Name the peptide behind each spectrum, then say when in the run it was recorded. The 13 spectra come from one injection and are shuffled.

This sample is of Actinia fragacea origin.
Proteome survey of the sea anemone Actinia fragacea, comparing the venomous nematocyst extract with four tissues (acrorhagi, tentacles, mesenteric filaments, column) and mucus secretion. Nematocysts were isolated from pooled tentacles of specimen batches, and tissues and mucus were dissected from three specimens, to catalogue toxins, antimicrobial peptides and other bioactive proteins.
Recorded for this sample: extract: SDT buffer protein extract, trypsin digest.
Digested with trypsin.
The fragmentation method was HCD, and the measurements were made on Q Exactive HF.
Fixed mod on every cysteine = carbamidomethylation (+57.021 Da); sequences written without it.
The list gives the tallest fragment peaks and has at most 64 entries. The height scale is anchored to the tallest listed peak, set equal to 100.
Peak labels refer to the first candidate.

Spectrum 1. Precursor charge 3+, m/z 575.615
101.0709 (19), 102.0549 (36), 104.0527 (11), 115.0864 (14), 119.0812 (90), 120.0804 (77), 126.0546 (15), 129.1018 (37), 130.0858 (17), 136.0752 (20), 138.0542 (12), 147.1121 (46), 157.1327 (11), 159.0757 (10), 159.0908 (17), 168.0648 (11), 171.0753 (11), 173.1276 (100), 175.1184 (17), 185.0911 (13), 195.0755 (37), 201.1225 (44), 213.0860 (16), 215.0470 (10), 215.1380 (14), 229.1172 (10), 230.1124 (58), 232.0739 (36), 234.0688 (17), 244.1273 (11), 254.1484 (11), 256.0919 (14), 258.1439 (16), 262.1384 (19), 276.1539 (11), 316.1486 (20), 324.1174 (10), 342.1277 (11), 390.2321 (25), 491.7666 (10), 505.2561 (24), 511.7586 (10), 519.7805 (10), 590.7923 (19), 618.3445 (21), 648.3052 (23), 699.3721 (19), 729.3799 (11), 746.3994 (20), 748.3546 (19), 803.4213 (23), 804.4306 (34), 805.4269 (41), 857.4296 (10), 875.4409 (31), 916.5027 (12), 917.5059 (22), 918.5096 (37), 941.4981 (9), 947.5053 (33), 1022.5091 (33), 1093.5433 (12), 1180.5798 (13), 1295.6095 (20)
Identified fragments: 147.1121 y1 +K; 262.1384 y2 +D; 390.2321 y3 +K; 505.2561 y4 +D; 618.3445 y5 +L; 746.3994 y6 +Q; 875.4409 y7 +E; 1022.5091 y8 +F; 511.7586 y8^2; 1093.5433 y9 +A; 1180.5798 y10 +S; 590.7923 y10^2; 1295.6095 y11 +D; 648.3052 y11^2; 230.1124 b2 +TQ; 129.1018 y1-H2O; 130.0858 y1-NH3; 244.1273 y2-H2O; 729.3799 y6-NH3; 857.4296 y7-H2O; 213.0860 b2-NH3; 316.1486 internal SLD; 101.0709 imm. Q; 102.0549 imm. E; 120.0804 imm. F
First choice: TQSLDSAFEQLDKDK
How sure: 0.99
RT (min): 44.6

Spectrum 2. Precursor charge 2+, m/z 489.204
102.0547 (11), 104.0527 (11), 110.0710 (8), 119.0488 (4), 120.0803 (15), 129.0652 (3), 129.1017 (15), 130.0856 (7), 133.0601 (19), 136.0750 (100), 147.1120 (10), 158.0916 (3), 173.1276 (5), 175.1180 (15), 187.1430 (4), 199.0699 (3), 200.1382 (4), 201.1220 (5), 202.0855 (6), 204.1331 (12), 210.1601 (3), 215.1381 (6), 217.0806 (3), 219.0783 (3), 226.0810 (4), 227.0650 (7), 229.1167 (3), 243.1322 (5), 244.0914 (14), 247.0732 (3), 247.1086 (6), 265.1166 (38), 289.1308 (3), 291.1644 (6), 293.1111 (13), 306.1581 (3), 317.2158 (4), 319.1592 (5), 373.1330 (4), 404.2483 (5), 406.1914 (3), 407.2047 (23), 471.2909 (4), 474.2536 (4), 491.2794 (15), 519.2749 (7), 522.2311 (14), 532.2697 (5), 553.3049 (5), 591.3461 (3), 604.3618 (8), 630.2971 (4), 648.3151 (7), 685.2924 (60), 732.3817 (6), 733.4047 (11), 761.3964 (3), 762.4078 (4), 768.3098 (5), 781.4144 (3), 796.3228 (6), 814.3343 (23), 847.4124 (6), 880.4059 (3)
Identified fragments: 175.1180 y1 +R; 306.1581 y2 +M; 407.2047 y3 +T; 522.2311 y4 +D; 685.2924 y5 +Y; 814.3343 y6 +E; 293.1111 b2 +YE; 158.0916 y1-NH3; 289.1308 y2-NH3; 796.3228 y6-H2O; 265.1166 a2; 199.0699 internal DT-H2O; 217.0806 internal DT; 102.0547 imm. E; 104.0527 imm. M; 136.0750 imm. Y
First choice: YEYDTMR
How sure: 0.99
RT (min): 21.9

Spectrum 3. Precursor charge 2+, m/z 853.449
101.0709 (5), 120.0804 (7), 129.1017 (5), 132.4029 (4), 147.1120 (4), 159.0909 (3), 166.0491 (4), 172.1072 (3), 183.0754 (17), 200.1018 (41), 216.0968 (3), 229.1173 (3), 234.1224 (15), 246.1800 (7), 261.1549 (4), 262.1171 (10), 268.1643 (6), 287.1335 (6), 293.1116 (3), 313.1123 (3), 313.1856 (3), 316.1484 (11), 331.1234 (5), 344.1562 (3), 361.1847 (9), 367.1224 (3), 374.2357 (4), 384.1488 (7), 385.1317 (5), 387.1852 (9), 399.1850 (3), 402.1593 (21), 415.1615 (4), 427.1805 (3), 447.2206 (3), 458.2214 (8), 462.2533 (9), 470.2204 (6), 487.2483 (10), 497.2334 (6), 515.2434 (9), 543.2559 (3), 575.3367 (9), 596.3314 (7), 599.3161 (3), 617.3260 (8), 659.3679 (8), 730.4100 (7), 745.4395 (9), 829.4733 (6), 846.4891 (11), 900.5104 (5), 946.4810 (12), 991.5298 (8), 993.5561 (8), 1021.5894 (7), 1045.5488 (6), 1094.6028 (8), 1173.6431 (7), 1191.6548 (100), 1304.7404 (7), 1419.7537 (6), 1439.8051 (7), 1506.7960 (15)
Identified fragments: 147.1120 y1 +K; 246.1800 y2 +V; 462.2533 y4 +TD; 575.3367 y5 +I; 745.4395 y7 +GL; 846.4891 y8 +T; 993.5561 y9 +F; 1094.6028 y10 +T; 1191.6548 y11 +P; 596.3314 y11^2; 1304.7404 y12 +L; 1419.7537 y13 +D; 1506.7960 y14 +S; 200.1018 b2 +AQ; 287.1335 b3 +S; 402.1593 b4 +D; 515.2434 b5 +L; 129.1017 y1-H2O; 1173.6431 y11-H2O; 183.0754 b2-NH3; 384.1488 b4-H2O; 385.1317 b4-NH3; 497.2334 b5-H2O; 172.1072 a2; 487.2483 a5; 216.0968 internal QS; 229.1173 internal DL; 313.1123 internal QSD-H2O; 316.1484 internal SDL; 331.1234 internal QSD; 447.2206 internal PTFT; 617.3260 internal PTFTGL; 101.0709 imm. Q; 120.0804 imm. F
First choice: AQSDLPTFTGLITDVK
How sure: 0.99
RT (min): 68.6

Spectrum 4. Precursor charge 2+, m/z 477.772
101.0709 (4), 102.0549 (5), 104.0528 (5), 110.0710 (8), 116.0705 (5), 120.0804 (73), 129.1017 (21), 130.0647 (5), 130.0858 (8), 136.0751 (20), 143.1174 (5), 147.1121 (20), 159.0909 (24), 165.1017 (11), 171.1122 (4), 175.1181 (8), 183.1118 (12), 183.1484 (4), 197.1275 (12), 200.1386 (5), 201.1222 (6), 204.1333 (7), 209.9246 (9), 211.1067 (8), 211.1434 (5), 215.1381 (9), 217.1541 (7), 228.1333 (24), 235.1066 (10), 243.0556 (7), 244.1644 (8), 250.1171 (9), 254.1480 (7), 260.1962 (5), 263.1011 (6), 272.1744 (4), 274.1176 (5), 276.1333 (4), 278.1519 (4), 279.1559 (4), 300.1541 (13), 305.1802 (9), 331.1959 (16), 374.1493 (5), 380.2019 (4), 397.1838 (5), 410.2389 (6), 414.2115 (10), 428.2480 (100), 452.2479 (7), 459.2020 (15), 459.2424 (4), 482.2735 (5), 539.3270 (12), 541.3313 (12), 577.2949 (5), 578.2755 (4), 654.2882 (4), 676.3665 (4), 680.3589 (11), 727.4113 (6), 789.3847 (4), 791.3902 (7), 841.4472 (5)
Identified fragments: 147.1121 y1 +K; 331.1959 y3 +PS; 428.2480 y4 +P; 541.3313 y5 +L; 727.4113 y6 +W; 841.4472 y7 +N; 228.1333 b2 +LN; 414.2115 b3 +W; 129.1017 y1-H2O; 130.0858 y1-NH3; 410.2389 y4-H2O; 211.1067 b2-NH3; 397.1838 b3-NH3; 200.1386 a2; 159.0909 imm. W
First choice: LNWLPPSK
How sure: 0.99
RT (min): 40.2

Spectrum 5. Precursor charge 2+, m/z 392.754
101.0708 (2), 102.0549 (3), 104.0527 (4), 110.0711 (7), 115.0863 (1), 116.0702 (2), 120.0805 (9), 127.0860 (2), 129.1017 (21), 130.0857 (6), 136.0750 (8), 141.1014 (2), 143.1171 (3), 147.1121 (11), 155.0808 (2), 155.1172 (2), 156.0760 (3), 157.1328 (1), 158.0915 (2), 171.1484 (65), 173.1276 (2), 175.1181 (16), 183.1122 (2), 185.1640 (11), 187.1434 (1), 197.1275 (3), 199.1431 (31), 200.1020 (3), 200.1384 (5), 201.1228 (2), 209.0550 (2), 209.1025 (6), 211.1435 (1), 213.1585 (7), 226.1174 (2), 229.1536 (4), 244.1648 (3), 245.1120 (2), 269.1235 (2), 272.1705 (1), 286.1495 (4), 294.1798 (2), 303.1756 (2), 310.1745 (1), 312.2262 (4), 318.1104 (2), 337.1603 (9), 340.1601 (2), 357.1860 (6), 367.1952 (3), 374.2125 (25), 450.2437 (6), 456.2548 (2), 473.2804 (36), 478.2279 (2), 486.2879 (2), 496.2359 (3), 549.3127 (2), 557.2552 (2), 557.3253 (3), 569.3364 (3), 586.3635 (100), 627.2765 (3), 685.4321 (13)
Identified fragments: 175.1181 y1 +R; 303.1756 y2 +Q; 374.2125 y3 +A; 473.2804 y4 +V; 586.3635 y5 +L; 685.4321 y6 +V; 199.1431 b2 +VV; 312.2262 b3 +L; 158.0915 y1-NH3; 286.1495 y2-NH3; 357.1860 y3-NH3; 456.2548 y4-NH3; 569.3364 y5-NH3; 171.1484 a2; 185.1640 internal VL-CO; 200.1020 internal AQ; 213.1585 internal VL; 101.0708 imm. Q
First choice: VVLVAQR
How sure: 0.99
RT (min): 19.3

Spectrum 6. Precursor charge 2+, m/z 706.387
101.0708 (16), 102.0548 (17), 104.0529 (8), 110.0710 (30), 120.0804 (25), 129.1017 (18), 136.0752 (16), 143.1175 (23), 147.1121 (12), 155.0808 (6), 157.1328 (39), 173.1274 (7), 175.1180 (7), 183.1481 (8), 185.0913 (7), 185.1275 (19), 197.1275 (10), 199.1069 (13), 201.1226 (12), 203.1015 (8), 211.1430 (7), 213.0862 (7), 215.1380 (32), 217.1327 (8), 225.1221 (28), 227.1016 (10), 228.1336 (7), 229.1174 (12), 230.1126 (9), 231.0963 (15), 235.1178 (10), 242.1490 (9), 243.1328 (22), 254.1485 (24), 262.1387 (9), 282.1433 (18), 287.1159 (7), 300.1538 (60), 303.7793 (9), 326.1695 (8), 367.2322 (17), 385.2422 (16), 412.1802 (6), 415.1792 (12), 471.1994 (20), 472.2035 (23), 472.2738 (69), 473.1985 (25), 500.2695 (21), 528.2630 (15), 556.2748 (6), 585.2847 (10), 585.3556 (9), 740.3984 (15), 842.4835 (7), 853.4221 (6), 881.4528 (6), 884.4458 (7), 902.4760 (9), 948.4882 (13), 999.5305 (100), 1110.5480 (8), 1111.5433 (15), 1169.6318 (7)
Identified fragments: 147.1121 y1 +K; 262.1387 y2 +D; 472.2738 y4 +PL; 585.3556 y5 +I; 902.4760 y8 +TSE; 999.5305 y9 +P; 500.2695 y9^2; 1169.6318 y11 +GI; 243.1328 b2 +EL; 300.1538 b3 +G; 129.1017 y1-H2O; 225.1221 b2-H2O; 282.1433 b3-H2O; 102.0548 a1; 215.1380 a2; 326.1695 internal PLD; 415.1792 internal PTSE; 528.2630 internal PTSEI
First choice: ELGIPTSEIPLDK
How sure: 0.99
RT (min): 56.0

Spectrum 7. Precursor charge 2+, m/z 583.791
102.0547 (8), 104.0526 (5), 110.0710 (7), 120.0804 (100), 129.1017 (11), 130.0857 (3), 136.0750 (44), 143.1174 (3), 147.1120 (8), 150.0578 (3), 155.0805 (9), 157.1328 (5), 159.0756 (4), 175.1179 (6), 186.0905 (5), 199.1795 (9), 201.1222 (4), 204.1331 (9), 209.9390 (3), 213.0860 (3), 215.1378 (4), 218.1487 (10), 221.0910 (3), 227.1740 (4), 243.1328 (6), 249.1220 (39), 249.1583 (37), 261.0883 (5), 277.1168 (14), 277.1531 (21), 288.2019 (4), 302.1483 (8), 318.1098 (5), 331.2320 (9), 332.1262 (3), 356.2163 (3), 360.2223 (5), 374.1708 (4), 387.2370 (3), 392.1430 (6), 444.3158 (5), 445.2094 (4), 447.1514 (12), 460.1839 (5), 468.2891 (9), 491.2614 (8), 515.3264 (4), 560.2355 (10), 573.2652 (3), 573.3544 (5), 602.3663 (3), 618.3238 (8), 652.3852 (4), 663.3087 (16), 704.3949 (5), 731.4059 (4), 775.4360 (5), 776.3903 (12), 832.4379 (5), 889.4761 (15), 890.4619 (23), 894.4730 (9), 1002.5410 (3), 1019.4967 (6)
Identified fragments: 147.1120 y1 +K; 218.1487 y2 +A; 331.2320 y3 +I; 444.3158 y4 +L; 573.3544 y5 +E; 704.3949 y6 +M; 775.4360 y7 +A; 890.4619 y8 +D; 1019.4967 y9 +E; 277.1168 b2 +FE; 392.1430 b3 +D; 129.1017 y1-H2O; 130.0857 y1-NH3; 201.1222 y2-NH3; 249.1220 a2; 318.1098 internal DAM; 332.1262 internal AME; 356.2163 internal ELI; 374.1708 internal MEL; 445.2094 internal AMEL; 447.1514 internal EDAM; 102.0547 imm. E; 104.0526 imm. M; 120.0804 imm. F
First choice: FEDAMELIAK
How sure: 0.99
RT (min): 53.0

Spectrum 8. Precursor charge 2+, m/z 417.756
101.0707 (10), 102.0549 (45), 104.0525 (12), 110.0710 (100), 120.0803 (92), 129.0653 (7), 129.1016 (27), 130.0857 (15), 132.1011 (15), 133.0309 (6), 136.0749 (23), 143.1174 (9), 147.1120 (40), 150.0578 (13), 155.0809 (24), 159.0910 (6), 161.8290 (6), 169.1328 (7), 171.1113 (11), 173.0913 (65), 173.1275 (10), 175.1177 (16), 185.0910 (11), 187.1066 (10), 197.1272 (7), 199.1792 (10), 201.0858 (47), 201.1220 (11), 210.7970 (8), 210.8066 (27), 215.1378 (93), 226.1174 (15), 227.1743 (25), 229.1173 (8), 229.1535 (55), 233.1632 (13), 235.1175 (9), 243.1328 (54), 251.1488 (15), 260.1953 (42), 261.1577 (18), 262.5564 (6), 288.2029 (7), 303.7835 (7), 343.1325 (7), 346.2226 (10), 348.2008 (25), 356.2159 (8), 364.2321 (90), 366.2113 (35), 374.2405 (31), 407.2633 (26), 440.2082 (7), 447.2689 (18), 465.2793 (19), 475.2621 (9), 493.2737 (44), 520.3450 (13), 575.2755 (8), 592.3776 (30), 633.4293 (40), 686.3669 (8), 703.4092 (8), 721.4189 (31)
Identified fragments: 132.1011 y1 +L; 229.1535 y2 +P; 366.2113 y3 +H; 592.3776 y5 +LL; 721.4189 y6 +E; 243.1328 b2 +IE; 356.2159 b3 +L; 703.4092 b6 +LHP; 348.2008 y3-H2O; 215.1378 a2; 364.2321 internal LLH; 493.2737 internal ELLH; 102.0549 imm. E; 110.0710 imm. H
First choice: IELLHPL
How sure: 0.98
RT (min): 50.7

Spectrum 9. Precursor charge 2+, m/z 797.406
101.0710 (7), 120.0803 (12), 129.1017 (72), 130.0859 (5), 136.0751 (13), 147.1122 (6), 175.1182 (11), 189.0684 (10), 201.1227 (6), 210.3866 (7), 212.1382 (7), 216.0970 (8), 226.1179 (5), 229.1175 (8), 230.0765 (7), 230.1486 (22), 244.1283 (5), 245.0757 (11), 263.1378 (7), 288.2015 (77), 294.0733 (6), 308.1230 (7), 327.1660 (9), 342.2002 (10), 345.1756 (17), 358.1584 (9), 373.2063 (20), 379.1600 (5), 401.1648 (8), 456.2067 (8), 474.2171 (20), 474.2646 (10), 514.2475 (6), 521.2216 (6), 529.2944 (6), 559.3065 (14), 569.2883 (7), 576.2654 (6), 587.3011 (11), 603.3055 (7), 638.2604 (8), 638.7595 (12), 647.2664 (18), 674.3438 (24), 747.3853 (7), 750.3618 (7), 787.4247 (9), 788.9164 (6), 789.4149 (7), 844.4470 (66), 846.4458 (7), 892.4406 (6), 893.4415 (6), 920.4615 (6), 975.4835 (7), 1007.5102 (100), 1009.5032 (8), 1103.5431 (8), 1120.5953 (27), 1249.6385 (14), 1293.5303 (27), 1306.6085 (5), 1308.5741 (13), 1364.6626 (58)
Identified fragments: 175.1182 y1 +R; 288.2015 y2 +L; 474.2646 y4 +AD; 603.3055 y5 +E; 674.3438 y6 +A; 787.4247 y7 +I; 844.4470 y8 +G; 1007.5102 y9 +Y; 1120.5953 y10 +I; 1249.6385 y11 +E; 1364.6626 y12 +D; 230.1486 b2 +TK; 345.1756 b3 +D; 474.2171 b4 +E; 587.3011 b5 +I; 750.3618 b6 +Y; 920.4615 b8 +GI; 1306.6085 b12; 212.1382 b2-H2O; 327.1660 b3-H2O; 456.2067 b4-H2O; 569.2883 b5-H2O; 559.3065 a5; 201.1227 internal DL-CO; 229.1175 internal DL; 244.1283 internal KD; 245.0757 internal DE; 358.1584 internal DEI; 521.2216 internal DEIY; 136.0751 imm. Y
First choice: TKDEIYGIAEADLR
How sure: 0.99
RT (min): 43.5

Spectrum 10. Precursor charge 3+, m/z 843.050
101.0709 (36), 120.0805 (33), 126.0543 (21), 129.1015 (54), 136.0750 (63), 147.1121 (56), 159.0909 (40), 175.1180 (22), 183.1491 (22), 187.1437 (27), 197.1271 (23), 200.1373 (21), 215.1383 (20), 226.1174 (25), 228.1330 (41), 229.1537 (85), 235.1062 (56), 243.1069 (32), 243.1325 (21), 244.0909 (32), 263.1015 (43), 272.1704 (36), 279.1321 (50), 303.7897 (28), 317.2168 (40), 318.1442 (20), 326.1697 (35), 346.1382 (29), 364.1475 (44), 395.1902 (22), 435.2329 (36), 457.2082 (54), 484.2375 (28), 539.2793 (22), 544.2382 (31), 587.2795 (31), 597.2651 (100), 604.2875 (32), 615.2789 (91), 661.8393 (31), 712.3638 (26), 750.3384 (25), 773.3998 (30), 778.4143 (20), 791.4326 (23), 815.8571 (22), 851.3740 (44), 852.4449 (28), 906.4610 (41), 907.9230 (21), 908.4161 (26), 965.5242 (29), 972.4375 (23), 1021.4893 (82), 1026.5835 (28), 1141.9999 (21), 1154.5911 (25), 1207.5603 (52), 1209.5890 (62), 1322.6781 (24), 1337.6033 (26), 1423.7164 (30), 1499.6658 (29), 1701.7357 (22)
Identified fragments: 175.1180 y1 +R; 272.1704 y2 +P; 435.2329 y3 +Y; 791.4326 y6 +DKL; 906.4610 y7 +D; 1021.4893 y8 +N[Deamidated]; 1207.5603 y9 +W; 604.2875 y9^2; 1499.6658 y11 +YE; 750.3384 y11^2; 815.8571 y12^2 +M; 1701.7357 y13 +A; 851.3740 y13^2; 907.9230 y14^2 +L; 972.4375 y15^2 +E; 228.1330 b2 +IN; 1141.9999 y18-NH3^2; 200.1373 a2; 101.0709 imm. Q; 136.0750 imm. Y; 159.0909 imm. W
First choice: INQNNELAMYEWN[Deamidated]DDKLYPR
How sure: 0.99
RT (min): 59.1

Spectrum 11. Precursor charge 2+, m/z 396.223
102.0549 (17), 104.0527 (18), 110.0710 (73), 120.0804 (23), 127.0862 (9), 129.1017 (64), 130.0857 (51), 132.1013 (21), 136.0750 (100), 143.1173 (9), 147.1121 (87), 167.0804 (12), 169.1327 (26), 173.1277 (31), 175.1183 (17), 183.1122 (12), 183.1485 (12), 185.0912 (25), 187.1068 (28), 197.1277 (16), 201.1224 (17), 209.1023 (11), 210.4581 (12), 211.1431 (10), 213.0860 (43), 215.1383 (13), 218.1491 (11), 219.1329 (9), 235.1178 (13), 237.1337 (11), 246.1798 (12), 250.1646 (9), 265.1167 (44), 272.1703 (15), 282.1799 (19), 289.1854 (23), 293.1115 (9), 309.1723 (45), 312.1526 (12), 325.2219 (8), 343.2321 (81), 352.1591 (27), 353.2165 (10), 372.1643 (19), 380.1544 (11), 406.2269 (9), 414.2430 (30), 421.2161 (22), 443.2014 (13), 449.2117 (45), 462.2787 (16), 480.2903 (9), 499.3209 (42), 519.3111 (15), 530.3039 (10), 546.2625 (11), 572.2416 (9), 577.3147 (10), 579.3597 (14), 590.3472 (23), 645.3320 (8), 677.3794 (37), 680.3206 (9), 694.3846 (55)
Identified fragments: 147.1121 y1 +K; 246.1798 y2 +V; 343.2321 y3 +P; 480.2903 y4 +H; 579.3597 y5 +V; 694.3846 y6 +D; 213.0860 b2 +PD; 312.1526 b3 +V; 449.2117 b4 +H; 546.2625 b5 +P; 645.3320 b6 +V; 129.1017 y1-H2O; 130.0857 y1-NH3; 325.2219 y3-H2O; 462.2787 y4-H2O; 185.0912 a2; 421.2161 a4; 352.1591 internal DVH; 110.0710 imm. H
First choice: PDVHPVK
How sure: 0.99
RT (min): 15.3

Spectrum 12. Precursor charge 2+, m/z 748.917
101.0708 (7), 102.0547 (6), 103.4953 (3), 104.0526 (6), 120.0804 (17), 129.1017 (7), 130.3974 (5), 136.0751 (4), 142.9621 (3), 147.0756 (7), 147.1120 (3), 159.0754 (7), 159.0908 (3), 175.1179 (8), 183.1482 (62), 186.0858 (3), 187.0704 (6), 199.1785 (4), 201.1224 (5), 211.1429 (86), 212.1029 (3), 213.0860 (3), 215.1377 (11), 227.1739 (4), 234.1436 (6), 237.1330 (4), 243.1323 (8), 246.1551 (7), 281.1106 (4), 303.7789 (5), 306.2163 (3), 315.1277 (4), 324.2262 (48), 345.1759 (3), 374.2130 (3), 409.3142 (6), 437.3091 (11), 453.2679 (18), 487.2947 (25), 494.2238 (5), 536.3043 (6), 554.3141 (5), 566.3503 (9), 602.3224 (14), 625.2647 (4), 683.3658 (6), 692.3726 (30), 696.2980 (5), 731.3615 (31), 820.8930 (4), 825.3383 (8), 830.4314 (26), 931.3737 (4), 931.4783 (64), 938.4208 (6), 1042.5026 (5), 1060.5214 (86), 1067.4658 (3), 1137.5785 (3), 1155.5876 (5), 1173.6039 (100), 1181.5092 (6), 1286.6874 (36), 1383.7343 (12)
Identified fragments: 175.1179 y1 +R; 246.1551 y2 +A; 374.2130 y3 +Q; 487.2947 y4 +I; 602.3224 y5 +D; 731.3615 y6 +E; 830.4314 y7 +V; 931.4783 y8 +T; 1060.5214 y9 +E; 1173.6039 y10 +L; 1286.6874 y11 +I; 1383.7343 y12 +P; 692.3726 y12^2; 211.1429 b2 +IP; 324.2262 b3 +I; 437.3091 b4 +L; 566.3503 b5 +E; 1042.5026 y9-H2O; 1155.5876 y10-H2O; 683.3658 y12-H2O^2; 306.2163 b3-H2O; 183.1482 a2; 409.3142 a4; 199.1785 internal IL-CO; 201.1224 internal TV; 215.1377 internal LE-CO; 227.1739 internal IL; 243.1323 internal LE; 453.2679 internal PILE; 554.3141 internal PILET; 101.0708 imm. Q; 102.0547 imm. E
First choice: IPILETVEDIQAR
How sure: 0.99
RT (min): 63.2

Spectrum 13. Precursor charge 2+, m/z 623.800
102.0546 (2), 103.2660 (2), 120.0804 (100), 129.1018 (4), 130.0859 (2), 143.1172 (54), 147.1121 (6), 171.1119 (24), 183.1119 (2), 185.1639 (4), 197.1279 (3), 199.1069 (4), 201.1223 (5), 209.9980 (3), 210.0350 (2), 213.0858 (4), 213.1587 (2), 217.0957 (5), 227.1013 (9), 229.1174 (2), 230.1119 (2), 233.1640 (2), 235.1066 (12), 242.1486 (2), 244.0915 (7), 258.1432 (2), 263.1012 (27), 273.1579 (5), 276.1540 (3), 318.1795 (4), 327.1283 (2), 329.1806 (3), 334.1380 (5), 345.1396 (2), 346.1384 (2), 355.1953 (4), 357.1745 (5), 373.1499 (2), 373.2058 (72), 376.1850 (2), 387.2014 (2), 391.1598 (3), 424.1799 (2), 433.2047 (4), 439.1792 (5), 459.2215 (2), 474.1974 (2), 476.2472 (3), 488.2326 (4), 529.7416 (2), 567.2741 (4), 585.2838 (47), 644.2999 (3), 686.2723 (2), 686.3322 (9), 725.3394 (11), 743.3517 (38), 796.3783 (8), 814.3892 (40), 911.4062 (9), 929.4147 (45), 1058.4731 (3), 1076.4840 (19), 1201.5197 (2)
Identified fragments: 147.1121 y1 +K; 276.1540 y2 +E; 373.2058 y3 +P; 488.2326 y4 +D; 585.2838 y5 +P; 686.3322 y6 +T; 743.3517 y7 +G; 814.3892 y8 +A; 929.4147 y9 +D; 1076.4840 y10 +F; 171.1119 b2 +GL; 318.1795 b3 +F; 433.2047 b4 +D; 129.1018 y1-H2O; 130.0859 y1-NH3; 258.1432 y2-H2O; 355.1953 y3-H2O; 567.2741 y5-H2O; 725.3394 y7-H2O; 796.3783 y8-H2O; 911.4062 y9-H2O; 1058.4731 y10-H2O; 529.7416 y10-H2O^2; 644.2999 b7-H2O; 143.1172 a2; 199.1069 internal TP; 213.0858 internal PD; 227.1013 internal PE; 230.1119 internal AGT; 235.1066 internal FD-CO; 244.0915 internal DAG; 263.1012 internal FD; 334.1380 internal FDA; 345.1396 internal DAGT; 376.1850 internal LFD; 391.1598 internal FDAG; 439.1792 internal PDPE; 102.0546 imm. E; 120.0804 imm. F
First choice: GLFDAGTPDPEK
How sure: 0.99
RT (min): 41.2